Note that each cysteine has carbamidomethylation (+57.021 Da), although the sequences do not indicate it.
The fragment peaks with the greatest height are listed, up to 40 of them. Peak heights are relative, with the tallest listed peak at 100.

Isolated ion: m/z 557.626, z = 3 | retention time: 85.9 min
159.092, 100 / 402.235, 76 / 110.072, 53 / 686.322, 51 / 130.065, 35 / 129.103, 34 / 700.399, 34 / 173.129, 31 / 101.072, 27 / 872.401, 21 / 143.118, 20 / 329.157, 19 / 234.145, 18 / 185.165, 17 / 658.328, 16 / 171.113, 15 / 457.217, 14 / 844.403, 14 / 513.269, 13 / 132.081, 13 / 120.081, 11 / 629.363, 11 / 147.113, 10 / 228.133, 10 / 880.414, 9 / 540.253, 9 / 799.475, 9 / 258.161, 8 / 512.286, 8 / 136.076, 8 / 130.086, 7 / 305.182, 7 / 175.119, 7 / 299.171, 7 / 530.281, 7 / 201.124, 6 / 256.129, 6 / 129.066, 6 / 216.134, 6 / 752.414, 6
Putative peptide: RGDQTQWVAVQPASK (confidence 0.99)
Elemental formula: C72H115N23O23; Matched intensity: 72%; Cleavages seen: 10 of 14; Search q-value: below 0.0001; Protein match: Probable periplasmic serine endoprotease DegP-like (L490_3525, A0ABR4RIB8); Location: 476-490; Order taken from the database: R1-D3, T5-Q6, V10-Q11
Labelled peaks: y(1) (147.11); y(2) (234.15); y(3) (305.18); y(4) (402.24); y(6) (629.36); y(7) (700.40); y(8) (799.48); b(3) (329.16); b(4) (457.22); b(6) (686.32); b(7) (872.40); y(1)-H2O (129.10); y(1)-NH3 (130.09); y(2)-H2O (216.13); y(5)-H2O (512.29); y(5)-NH3 (513.27); b(5)-H2O (540.25); a(6) (658.33); a(7) (844.40); int(VA-CO) (143.12); int(VA) (171.11); int(VQ) (228.13); int(PAS) (256.13); int(AVQ) (299.17); imm. Q (101.07); imm. W (159.09)

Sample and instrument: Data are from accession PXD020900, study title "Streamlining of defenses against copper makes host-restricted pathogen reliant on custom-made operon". Taxonomy: Bordetella bronchiseptica. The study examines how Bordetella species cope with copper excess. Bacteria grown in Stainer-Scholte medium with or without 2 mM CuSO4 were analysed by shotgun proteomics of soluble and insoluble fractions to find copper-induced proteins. Experimental condition: material: cells; medium: Stainer-Scholte medium. Proteolytic enzyme: trypsin. Note that the instrument was Q Exactive.